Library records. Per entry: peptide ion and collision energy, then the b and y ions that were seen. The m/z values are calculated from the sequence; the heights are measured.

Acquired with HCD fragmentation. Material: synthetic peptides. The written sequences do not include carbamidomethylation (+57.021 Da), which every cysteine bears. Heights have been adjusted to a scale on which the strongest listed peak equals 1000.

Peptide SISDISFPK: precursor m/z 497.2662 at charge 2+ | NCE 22
201.123 (510) "b2", 244.166 (70) "y2", 288.155 (40) "b3", 391.234 (30) "y3", 397.208 (30) "y7^2"
403.182 (20) "b4", 453.750 (20) "y8^2", 478.266 (60) "y4", 591.350 (40) "y5", 706.377 (60) "y6"
793.409 (1000) "y7"

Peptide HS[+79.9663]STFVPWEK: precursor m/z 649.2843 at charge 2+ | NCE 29
147.113 (180) "y1", 276.155 (180) "y2", 305.065 (130) "b2", 392.097 (20) "b3", 418.671 (40) "b7^2"
462.235 (100) "y3", 493.144 (20) "b4", 559.287 (1000) "y4", 640.213 (40) "b5", 658.356 (90) "y5"
739.281 (570) "b6", 805.424 (30) "y6", 836.334 (20) "b7", 906.472 (30) "y7", 993.504 (110) "y8"
1022.413 (40) "b8", 1151.456 (40) "b9", 1160.502 (80) "y9"

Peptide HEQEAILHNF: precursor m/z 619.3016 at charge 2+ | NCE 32
166.086 (160) "y1", 267.109 (530) "b2", 280.129 (180) "y2", 395.167 (60) "b3", 417.188 (520) "y3"
479.741 (390) "b8^2", 524.210 (120) "b4", 530.272 (160) "y4", 536.762 (360) "b9^2", 595.247 (360) "b5"
643.356 (30) "y5", 708.331 (700) "b6", 714.393 (60) "y6", 821.415 (1000) "b7", 843.436 (60) "y7"
958.474 (90) "b8", 971.495 (130) "y8", 1100.537 (160) "y9"

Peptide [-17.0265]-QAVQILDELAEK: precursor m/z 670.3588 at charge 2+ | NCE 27
147.113 (70) "y1", 183.076 (10) "b2", 276.155 (90) "y2", 282.145 (280) "b3", 347.193 (150) "y3"
409.219 (30) "y7^2", 410.203 (700) "b4", 460.277 (80) "y4", 523.287 (430) "b5", 529.790 (90) "y9^2"
579.324 (40) "y10^2", 589.319 (110) "y5", 636.372 (90) "b6", 704.346 (510) "y6", 751.398 (20) "b7"
817.430 (1000) "y7", 880.441 (40) "b8", 930.514 (530) "y8", 993.525 (20) "b9", 1058.573 (100) "y9"

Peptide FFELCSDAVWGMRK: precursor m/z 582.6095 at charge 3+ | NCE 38
147.113 (100) "y1", 295.144 (290) "b2", 303.214 (70) "y2", 339.181 (60) "y5^2", 388.715 (20) "y6^2"
424.187 (130) "b3", 424.234 (20) "y7^2", 434.254 (70) "y3", 491.276 (610) "y4", 525.263 (30) "y9^2"
537.271 (50) "b4", 605.279 (140) "y10^2", 661.821 (50) "y11^2", 677.355 (1000) "y5", 726.342 (40) "y12^2"
776.424 (320) "y6", 847.461 (360) "y7", 962.488 (240) "y8", 1049.520 (430) "y9", 1209.550 (240) "y10"
1322.634 (40) "y11"

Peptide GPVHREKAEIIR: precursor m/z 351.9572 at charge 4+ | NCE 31
155.081 (180) "b2", 175.119 (390) "y1", 201.147 (10) "y3^2", 288.203 (660) "y2", 338.680 (20) "b6^2"
338.873 (70) "y8^3", 365.235 (10) "y6^2", 373.209 (10) "b10^3", 384.560 (1000) "y9^3", 401.287 (430) "y3"
402.727 (50) "b7^2", 417.582 (840) "y10^3", 438.246 (40) "b8^2", 449.933 (90) "y11^3", 502.767 (50) "b9^2"
507.806 (180) "y8^2", 530.330 (180) "y4", 559.309 (20) "b10^2", 576.336 (480) "y9^2", 601.367 (120) "y5"
625.870 (100) "y10^2", 729.462 (10) "y6", 858.504 (20) "y7"

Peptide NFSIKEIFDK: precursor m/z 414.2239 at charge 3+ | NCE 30
147.113 (490) "y1", 205.108 (30) "y3^2", 262.140 (600) "y2", 295.668 (40) "b5^2", 390.219 (110) "y6^2"
409.208 (1000) "y3", 446.761 (40) "y7^2", 490.277 (90) "y8^2", 522.292 (460) "y4", 563.811 (140) "y9^2"
590.330 (40) "b5", 651.335 (450) "y5", 719.372 (150) "b6", 779.430 (100) "y6"

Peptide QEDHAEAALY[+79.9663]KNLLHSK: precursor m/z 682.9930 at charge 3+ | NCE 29
147.113 (270) "y1", 234.145 (1000) "y2", 258.108 (160) "b2", 371.204 (730) "y3", 373.135 (100) "b3"
391.159 (90) "b7^2", 420.259 (250) "y7^2", 426.678 (70) "b8^2", 484.288 (380) "y4", 510.194 (70) "b4"
541.773 (490) "y8^2", 581.231 (100) "b5", 598.315 (480) "y9^2", 633.834 (430) "y10^2", 669.352 (330) "y11^2"
710.274 (100) "b6", 711.415 (810) "y6", 733.874 (200) "y12^2", 769.392 (470) "y13^2", 781.311 (170) "b7"
837.922 (370) "y14^2", 839.510 (370) "y7", 852.348 (390) "b8", 895.435 (600) "y15^2", 907.417 (90) "b15^2"
950.933 (180) "b16^2", 959.957 (150) "y16^2", 965.432 (250) "b9", 1082.539 (410) "y8", 1195.624 (110) "y9"
1266.661 (80) "y10"

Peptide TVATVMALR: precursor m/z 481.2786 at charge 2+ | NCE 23
175.119 (130) "y1", 201.123 (380) "b2", 272.160 (100) "b3", 288.203 (110) "y2", 359.240 (40) "y3"
373.208 (30) "b4", 381.221 (30) "y7^2", 472.277 (230) "b5", 490.281 (160) "y4", 589.349 (120) "y5"
690.397 (210) "y6", 761.434 (1000) "y7"

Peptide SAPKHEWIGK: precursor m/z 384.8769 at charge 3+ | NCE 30
147.113 (320) "y1", 159.076 (720) "b2", 159.113 (10) "y3^2", 204.134 (1000) "y2", 316.674 (30) "y5^2"
317.218 (320) "y3", 384.224 (30) "b4", 385.203 (530) "y6^2", 418.706 (30) "b7^2", 449.251 (320) "y7^2"
475.248 (10) "b8^2", 497.777 (950) "y8^2", 503.298 (420) "y4", 521.283 (30) "b5", 533.296 (90) "y9^2"
632.340 (300) "y5", 650.326 (110) "b6", 769.399 (790) "y6", 836.405 (10) "b7", 897.494 (170) "y7"

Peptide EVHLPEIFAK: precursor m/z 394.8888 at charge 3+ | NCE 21
147.113 (150) "y1", 183.113 (140) "y3^2", 218.150 (210) "y2", 239.655 (90) "y4^2", 352.703 (70) "y6^2"
365.218 (1000) "y3", 366.177 (50) "b3", 477.774 (40) "y8^2", 478.302 (450) "y4", 527.308 (20) "y9^2"
576.314 (30) "b5", 607.345 (60) "y5", 704.398 (40) "y6", 705.357 (90) "b6", 818.441 (10) "b7"